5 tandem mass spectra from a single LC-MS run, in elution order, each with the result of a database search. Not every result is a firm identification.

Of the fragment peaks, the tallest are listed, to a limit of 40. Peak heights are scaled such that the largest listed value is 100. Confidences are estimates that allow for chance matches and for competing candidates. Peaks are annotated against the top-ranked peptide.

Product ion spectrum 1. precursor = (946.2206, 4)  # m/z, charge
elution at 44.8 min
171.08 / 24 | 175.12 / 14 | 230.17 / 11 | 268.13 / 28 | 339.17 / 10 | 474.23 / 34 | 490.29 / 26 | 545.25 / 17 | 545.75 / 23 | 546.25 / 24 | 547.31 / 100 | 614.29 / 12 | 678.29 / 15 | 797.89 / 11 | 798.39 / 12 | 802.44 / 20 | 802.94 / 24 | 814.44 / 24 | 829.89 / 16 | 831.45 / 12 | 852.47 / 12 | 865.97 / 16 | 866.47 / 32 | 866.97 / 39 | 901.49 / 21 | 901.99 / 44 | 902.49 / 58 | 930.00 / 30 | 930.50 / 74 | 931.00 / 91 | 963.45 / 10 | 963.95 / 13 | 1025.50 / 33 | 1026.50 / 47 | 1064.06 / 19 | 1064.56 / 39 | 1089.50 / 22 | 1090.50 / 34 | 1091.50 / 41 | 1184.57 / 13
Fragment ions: 175.12: y1 | 268.13: internal GPP(+15.99) | 339.17: internal AGPP(+15.99) | 474.23: y4 | 490.29: b3 | 545.25: y10 2+ | 547.31: b4 | 614.29: y6-CH4SO | 678.29: y6 | 814.44: b7 | 865.97: b14 2+ | 866.47: b14 2+ isotope | 866.97: b14 2+ 2nd isotope | 901.49: b15 2+ | 901.99: b15 2+ isotope | 902.49: b15 2+ 2nd isotope | 930.00: b16 2+ | 1025.50: y10-CH4SO | 1089.50: y10 | 1090.50: y24 2+
Interpretation: (+304.21)-GGAGPP(+15.99)GP(+15.99)EGGK(+304.21)GAAGPP(+15.99)GPP(+15.99)GAAGTP(+15.99)GLQGM(+15.99)P(+15.99)GER (confidence 0.30)
Precursor neutral mass: 3780.853 Da

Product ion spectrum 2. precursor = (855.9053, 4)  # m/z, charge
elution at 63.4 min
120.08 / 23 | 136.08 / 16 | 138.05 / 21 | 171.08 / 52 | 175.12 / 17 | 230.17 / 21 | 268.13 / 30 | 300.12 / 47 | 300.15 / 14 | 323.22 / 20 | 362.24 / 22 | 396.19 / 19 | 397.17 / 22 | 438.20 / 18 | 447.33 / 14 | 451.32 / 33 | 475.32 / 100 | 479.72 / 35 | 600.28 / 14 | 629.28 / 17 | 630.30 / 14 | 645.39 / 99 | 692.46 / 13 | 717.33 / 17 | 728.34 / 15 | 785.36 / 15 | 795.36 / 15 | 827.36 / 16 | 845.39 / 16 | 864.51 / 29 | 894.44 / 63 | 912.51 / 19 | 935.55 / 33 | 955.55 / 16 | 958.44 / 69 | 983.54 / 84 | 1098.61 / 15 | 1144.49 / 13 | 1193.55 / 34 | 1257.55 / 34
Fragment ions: 120.08: immonium F | 171.08: internal P(+15.99)G | 175.12: y1 | 268.13: internal P(+15.99)GP | 300.12: internal P(+15.99)GE | 362.24: b1 | 396.19: internal P(+15.99)GPQ | 397.17: internal PP(+15.99)GE | 438.20: internal P(+15.99)GPP(+15.99)G | 447.33: a2 | 475.32: b2 | 479.72: y10 2+ | 600.28: internal P(+15.99)GPQGF | 629.28: y13 2+ | 630.30: y6 | 645.39: b4 | 717.33: y7 | 795.36: y17-CH4SO 2+ | 827.36: y17 2+ | 845.39: y9 | 894.44: y10-CH4SO | 912.51: b7 | 955.55: a8 | 958.44: y10 | 983.54: b8 | 1144.49: y12 | 1193.55: y13-CH4SO | 1257.55: y13
Interpretation: (+304.21)-GLP(+15.99)GPP(+15.99)GAP(+15.99)GPQGFQGPP(+15.99)GEP(+15.99)GEP(+15.99)GASGPM(+15.99)GPR (confidence 0.35)
Precursor neutral mass: 3419.592 Da

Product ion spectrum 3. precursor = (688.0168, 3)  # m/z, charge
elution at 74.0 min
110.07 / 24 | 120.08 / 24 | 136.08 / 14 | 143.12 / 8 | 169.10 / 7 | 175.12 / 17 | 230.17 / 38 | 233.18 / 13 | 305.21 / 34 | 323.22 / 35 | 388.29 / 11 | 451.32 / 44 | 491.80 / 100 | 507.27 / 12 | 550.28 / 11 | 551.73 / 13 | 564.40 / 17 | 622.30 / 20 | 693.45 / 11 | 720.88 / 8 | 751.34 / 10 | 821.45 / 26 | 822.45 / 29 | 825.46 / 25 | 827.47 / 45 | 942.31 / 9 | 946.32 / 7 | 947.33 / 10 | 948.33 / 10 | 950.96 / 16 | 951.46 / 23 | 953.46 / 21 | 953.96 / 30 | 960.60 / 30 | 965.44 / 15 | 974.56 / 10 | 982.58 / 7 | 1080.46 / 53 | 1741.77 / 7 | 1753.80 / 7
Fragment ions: -
Interpretation: unknown
Precursor neutral mass: 2061.029 Da

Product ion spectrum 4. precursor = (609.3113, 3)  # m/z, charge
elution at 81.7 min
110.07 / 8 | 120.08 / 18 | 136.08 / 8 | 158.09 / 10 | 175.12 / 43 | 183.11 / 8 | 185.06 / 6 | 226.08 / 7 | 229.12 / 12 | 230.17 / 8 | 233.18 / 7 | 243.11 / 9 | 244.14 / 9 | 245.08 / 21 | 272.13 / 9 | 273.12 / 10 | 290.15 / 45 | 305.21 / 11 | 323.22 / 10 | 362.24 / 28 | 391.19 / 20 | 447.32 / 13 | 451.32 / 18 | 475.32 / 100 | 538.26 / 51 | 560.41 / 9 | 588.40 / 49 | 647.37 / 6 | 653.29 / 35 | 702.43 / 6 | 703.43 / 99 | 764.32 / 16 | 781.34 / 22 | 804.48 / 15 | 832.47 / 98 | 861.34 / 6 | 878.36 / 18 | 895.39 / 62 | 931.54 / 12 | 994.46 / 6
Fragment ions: 120.08: immonium F | 158.09: y1-NH3 | 175.12: y1 | 229.12: internal ID | 243.11: internal NQ | 245.08: internal DE | 272.13: y2-H2O | 273.12: y2-NH3 | 290.15: y2 | 305.21: intact tag | 362.24: b1 | 391.19: y3 | 447.32: a2 | 475.32: b2 | 538.26: y4 | 560.41: a3 | 588.40: b3 | 653.29: y5 | 703.43: b4 | 764.32: y6-NH3 | 781.34: y6 | 804.48: a5 | 832.47: b5 | 878.36: y7-NH3 | 895.39: y7 | 931.54: b6 | 994.46: y8
Interpretation: (+304.21)-GLIDEVNQDFTN(+0.98)R (confidence 0.99)
Molecular formula: C72[13C]7H125N19[15N]2O28
Theoretical neutral mass: 1824.9178 Da
Intensity explained: 89%
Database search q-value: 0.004
Precursor neutral mass: 1824.912 Da

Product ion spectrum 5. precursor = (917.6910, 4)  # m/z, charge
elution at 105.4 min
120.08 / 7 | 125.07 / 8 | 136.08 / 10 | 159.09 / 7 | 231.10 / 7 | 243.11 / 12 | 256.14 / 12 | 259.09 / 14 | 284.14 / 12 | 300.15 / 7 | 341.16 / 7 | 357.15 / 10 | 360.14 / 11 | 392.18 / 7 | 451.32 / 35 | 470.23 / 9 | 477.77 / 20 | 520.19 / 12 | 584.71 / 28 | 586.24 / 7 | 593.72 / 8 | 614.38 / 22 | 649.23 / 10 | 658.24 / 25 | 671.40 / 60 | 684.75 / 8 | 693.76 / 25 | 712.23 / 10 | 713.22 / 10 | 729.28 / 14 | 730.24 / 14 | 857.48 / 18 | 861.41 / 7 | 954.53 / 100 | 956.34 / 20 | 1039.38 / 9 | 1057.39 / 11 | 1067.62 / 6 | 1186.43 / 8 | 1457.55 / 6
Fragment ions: 136.08: immonium Y | 159.09: immonium W | 231.10: internal ET | 243.11: internal NQ | 256.14: internal PW-CO | 259.09: internal EE | 284.14: internal PW | 300.15: internal AID | 341.16: internal PWG | 357.15: internal NQN | 360.14: internal ETE | 392.18: internal IDY | 451.32: y1 | 470.23: internal INQN | 477.77: y5 2+ | 586.24: internal PETEE | 614.38: y2 | 671.40: y3 | 712.23: b6-H2O | 713.22: b6-NH3 | 730.24: b6 | 857.48: y4 | 861.41: y27 4+ | 954.53: y5 | 956.34: b8 | 1039.38: b9-H2O | 1057.39: b9 | 1067.62: y6 | 1186.43: b10 | 1457.55: b13
Interpretation: QPNC(+57.02)DDPETEEAALVAIDYINQNLPWGYK(+304.21) (confidence 0.90)
Molecular formula: C156[13C]7H244N38[15N]2O54S
Theoretical neutral mass: 3666.7473 Da
Intensity explained: 77%
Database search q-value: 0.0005
Precursor neutral mass: 3666.735 Da

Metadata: Sample species: Homo sapiens. The protease used was trypsin. How were the spectra acquired? On Orbitrap Exploris 480, using HCD.